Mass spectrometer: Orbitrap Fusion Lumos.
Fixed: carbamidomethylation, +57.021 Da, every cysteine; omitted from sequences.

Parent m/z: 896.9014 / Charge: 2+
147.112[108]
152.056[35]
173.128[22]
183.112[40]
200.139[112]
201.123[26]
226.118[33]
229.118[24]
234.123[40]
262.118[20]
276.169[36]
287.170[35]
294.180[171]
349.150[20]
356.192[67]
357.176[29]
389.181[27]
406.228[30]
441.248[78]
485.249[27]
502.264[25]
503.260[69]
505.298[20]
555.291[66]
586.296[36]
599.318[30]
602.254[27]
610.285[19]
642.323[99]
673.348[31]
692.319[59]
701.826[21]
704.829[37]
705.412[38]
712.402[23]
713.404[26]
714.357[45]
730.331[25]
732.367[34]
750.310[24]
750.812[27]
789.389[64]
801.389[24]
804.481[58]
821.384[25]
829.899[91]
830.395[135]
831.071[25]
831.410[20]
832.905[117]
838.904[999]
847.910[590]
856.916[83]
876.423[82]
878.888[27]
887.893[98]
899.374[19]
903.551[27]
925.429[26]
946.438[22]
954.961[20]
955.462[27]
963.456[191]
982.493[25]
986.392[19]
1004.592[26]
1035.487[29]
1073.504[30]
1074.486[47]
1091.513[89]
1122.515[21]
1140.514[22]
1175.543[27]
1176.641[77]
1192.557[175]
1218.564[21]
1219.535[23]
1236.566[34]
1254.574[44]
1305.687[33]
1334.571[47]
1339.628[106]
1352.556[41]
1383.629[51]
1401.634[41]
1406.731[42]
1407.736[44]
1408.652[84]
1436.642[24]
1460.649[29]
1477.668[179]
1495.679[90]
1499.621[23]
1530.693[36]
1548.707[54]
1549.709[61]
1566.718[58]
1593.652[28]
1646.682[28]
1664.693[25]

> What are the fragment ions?
147.112	y1
294.180	y2
441.248	y3
555.291	y4
642.323	y5
789.389	y6
876.423	y7
963.456	y8
1091.513	y9
1192.557	y10
1339.628	y11
1593.652	y13
1664.693	y14
200.139	b2
287.170	b3
1352.556	b12
1499.621	b13
750.310	b13²⁺
1646.682	b14
276.169	y2-H2O
1073.504	y9-H2O
1074.486	y9-NH3
1175.543	y10-NH3
1408.652	y12-H3PO4
704.829	y12-H3PO4²⁺
1495.679	y13-H3PO4
1566.718	y14-H3PO4
183.112	b2-NH3
356.192	b4-H3PO4
503.260	b5-H3PO4
732.367	b7-H3PO4
986.392	b9-H2O
1254.574	b12-H3PO4
1401.634	b13-H3PO4
1548.707	b14-H3PO4
847.910	p-H3PO4²⁺
887.893	p-H2O²⁺
234.123	internal-NF-CO
262.118	internal-NF
349.150	internal-FSN
750.812	b13²⁺ M+1
1549.709	b14-H3PO4 M+1

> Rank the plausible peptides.
KASS(ph)FTQSSFSNFFK [0.98]